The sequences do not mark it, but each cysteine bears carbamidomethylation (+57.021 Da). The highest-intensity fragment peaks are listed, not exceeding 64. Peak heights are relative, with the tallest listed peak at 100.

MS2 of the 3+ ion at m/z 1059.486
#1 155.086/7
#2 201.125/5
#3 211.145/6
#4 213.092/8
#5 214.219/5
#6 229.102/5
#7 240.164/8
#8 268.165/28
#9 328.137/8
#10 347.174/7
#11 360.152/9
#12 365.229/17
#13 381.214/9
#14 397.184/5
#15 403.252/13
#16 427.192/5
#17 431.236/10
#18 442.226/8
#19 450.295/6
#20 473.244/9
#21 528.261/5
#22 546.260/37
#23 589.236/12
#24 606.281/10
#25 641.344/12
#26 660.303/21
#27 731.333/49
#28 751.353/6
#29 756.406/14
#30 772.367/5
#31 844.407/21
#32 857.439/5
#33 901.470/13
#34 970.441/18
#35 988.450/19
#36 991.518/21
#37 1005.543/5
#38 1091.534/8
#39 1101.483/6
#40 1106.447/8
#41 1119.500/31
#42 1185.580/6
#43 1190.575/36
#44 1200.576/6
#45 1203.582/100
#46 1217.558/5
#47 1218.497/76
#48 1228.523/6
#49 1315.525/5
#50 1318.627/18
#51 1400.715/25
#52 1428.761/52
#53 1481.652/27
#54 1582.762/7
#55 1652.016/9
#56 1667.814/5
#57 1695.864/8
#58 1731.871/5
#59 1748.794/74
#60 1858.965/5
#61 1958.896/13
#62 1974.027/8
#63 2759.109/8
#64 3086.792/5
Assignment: [Gln->pyro-Glu]-QLRPYMESMVPLPGIYDPDFIAANQGDR, probability 98%
Modifications: cyclisation to pyroglutamate on the N-terminus
Calculated monoisotopic mass: 3175.5107 Da
Intensity explained: 58%
Bond coverage: 16 of 27
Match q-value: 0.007
Precursor neutral mass: 3175.436 Da
Matched peaks:
#1 155.086/7 "unassigned"
#2 201.125/5 "unassigned"
#3 211.145/6 "internal PL"
#4 213.092/8 "unassigned"
#5 214.219/5 "unassigned"
#6 229.102/5 "unassigned"
#7 240.164/8 "unassigned"
#8 268.165/28 "internal LPG"
#9 328.137/8 "unassigned"
#10 347.174/7 "y3"
#11 360.152/9 "internal PDF"
#12 365.229/17 "unassigned"
#13 381.214/9 "b3"
#14 397.184/5 "unassigned"
#15 403.252/13 "unassigned"
#16 427.192/5 "unassigned"
#17 431.236/10 "unassigned"
#18 442.226/8 "b7-H2O²⁺"
#19 450.295/6 "unassigned"
#20 473.244/9 "internal PDFI"
#21 528.261/5 "unassigned"
#22 546.260/37 "internal PGIYD"
#23 589.236/12 "unassigned"
#24 606.281/10 "unassigned"
#25 641.344/12 "b5"
#26 660.303/21 "y6"
#27 731.333/49 "y7"
#28 751.353/6 "unassigned"
#29 756.406/14 "unassigned"
#30 772.367/5 "b6"
#31 844.407/21 "y8"
#32 857.439/5 "unassigned"
#33 901.470/13 "unassigned"
#34 970.441/18 "b8-H2O"
#35 988.450/19 "b8"
#36 991.518/21 "y9"
#37 1005.543/5 "unassigned"
#38 1091.534/8 "unassigned"
#39 1101.483/6 "b9-H2O"
#40 1106.447/8 "unassigned"
#41 1119.500/31 "b9"
#42 1185.580/6 "y11-H2O"
#43 1190.575/36 "unassigned"
#44 1200.576/6 "b10-H2O"
#45 1203.582/100 "y11"
#46 1217.558/5 "unassigned"
#47 1218.497/76 "unassigned"
#48 1228.523/6 "unassigned"
#49 1315.525/5 "unassigned"
#50 1318.627/18 "y12"
#51 1400.715/25 "unassigned"
#52 1428.761/52 "unassigned"
#53 1481.652/27 "y13"
#54 1582.762/7 "b14"
#55 1652.016/9 "unassigned"
#56 1667.814/5 "unassigned"
#57 1695.864/8 "b15"
#58 1731.871/5 "unassigned"
#59 1748.794/74 "y16"
#60 1858.965/5 "b16"
#61 1958.896/13 "y18"
#62 1974.027/8 "b17"
#63 2759.109/8 "unassigned"
#64 3086.792/5 "unassigned"

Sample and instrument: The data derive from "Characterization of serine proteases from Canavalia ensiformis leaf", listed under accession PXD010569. Species: Canavalia ensiformis. Sample conditions: run type: fraction series; material: leaf; extract: water extract, benzamidine-sepharose affinity eluate (serine protease enriched); fraction: gel band 9. Enzyme: trypsin. Spectrometer: Q-Tof micro.